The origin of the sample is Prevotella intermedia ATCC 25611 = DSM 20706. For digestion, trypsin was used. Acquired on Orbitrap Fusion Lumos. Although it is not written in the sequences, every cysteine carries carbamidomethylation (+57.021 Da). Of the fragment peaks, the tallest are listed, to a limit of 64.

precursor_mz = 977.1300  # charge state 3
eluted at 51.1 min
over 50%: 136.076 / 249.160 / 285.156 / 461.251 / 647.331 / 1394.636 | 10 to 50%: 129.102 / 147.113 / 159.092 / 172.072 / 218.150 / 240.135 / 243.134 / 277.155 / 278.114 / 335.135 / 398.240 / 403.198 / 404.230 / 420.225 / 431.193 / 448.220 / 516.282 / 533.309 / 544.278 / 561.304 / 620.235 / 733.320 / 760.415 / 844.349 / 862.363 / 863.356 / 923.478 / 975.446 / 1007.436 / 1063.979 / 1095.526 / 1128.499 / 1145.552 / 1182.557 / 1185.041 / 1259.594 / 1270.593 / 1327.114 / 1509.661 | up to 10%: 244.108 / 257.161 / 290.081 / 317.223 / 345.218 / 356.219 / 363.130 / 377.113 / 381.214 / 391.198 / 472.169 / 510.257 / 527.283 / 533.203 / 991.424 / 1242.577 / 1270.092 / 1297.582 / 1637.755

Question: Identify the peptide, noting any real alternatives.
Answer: IYNGLIELSCEKDPDSGDYLWGWAK, secure

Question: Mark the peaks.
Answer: y1 (147.113), y2 (218.150), y3 (404.230), y4 (461.251), y5 (647.331), y6 (760.415), y7 (923.478), y9 (1095.526), y10 (1182.557), y11 (1297.582), y12 (1394.636), y13 (1509.661), y14 (1637.755), y17++ (1007.436), y18++ (1063.979), y19++ (1128.499), y20++ (1185.041), y22++ (1270.092), y23++ (1327.114), b2 (277.155), b3 (391.198), b4 (448.220), b5 (561.304), y1-H2O (129.102), b4-NH3 (431.193), b5-NH3 (544.278), a2 (249.160), a4 (420.225), a5 (533.309), internal-NG (172.072), internal-IE (243.134), internal-WG (244.108), internal-YN (278.114), internal-NGL (285.156), internal-CE (290.081), internal-YNG (335.135), internal-LIE (356.219), internal-SCE (377.113), internal-NGLI (398.240), internal-PDSGD (472.169), internal-CEKD (533.203), imm. Y (136.076), imm. W (159.092), y22++ isotope (1270.593)

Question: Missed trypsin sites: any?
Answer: Yes, 1: after K12.

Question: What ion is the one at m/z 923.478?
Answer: m/z 923.478, ion y7, the last 7 residues (YLWGWAK), charge 1+.

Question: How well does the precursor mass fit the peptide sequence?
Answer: Theoretical m/z 977.1286; mass error +1.4 ppm.